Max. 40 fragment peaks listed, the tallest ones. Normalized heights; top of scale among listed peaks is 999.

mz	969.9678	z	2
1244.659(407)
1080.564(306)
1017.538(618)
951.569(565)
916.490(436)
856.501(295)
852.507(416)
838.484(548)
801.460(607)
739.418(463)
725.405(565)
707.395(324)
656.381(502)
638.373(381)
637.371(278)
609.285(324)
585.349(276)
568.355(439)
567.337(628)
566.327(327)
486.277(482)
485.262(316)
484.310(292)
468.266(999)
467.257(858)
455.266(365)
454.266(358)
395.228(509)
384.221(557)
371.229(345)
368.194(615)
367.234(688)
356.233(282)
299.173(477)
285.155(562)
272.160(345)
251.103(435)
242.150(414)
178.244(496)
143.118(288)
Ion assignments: 801.460 (y7), 916.490 (y8), 1017.538 (y9), 1244.659 (y11), 251.103 (a2)
Sequence: DYVDAMNLTDNQTAIVR
P(correct): 0.90
Calculated mass: 1937.9153 Da
Error: +3.0 ppm
Neutral mass: 1937.921 Da

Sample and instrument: The origin of the sample is Moorella thermoacetica ATCC 39073. Experimental condition: strain: ATCC 39073. Enzyme: trypsin. The mass spectrometer used was Orbitrap Fusion Lumos, with HCD as the fragmentation method.